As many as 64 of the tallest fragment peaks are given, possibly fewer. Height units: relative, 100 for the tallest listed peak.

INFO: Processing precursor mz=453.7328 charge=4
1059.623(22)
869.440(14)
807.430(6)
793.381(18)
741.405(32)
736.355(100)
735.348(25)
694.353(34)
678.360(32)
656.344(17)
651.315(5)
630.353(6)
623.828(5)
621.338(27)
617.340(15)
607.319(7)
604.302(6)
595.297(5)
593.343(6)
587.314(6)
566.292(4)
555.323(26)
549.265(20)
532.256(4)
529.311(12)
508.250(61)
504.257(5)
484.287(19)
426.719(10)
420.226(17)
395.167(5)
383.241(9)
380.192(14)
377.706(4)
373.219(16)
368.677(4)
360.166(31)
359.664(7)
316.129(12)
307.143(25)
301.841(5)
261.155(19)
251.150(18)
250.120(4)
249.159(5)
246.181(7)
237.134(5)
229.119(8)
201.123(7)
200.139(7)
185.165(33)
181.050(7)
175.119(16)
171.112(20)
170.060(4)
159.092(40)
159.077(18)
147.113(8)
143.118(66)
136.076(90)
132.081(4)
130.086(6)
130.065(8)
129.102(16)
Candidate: IHEQLYSAEWATHVK
Confidence in the match: very strong, 99%
Other contenders: none close
Calculated monoisotopic mass: 1810.9002 Da
Matched intensity: 36%
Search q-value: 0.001
Organism: Sordaria macrospora
Measured neutral mass: 1810.902 Da
Residues whose order the peaks leave open: I1-H2, Y6-E9
Annotated peaks: 129.102 y1-H2O; 130.086 y1-NH3; 136.076 immonium Y; 147.113 y1; 159.092 immonium W; 246.181 y2; 251.150 b2; 380.192 b3; 383.241 y3; 395.167 internal HEQ; 426.719 y7-H2O^2; 484.287 y4; 508.250 b4; 555.323 y5; 593.343 a5; 604.302 b5-NH3; 621.338 b5; 741.405 y6

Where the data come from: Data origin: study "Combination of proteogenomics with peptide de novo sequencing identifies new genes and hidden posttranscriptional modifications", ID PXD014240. Organism(s): Sordaria macrospora. The sample: strain: R19027 (wild type); genotype: wild type; genome: PRJNA391581; material: mycelium; time: 7 days; medium: BMM liquid medium; method: trypsin digestion, pH 8. The peptides come from proteins digested with trypsin.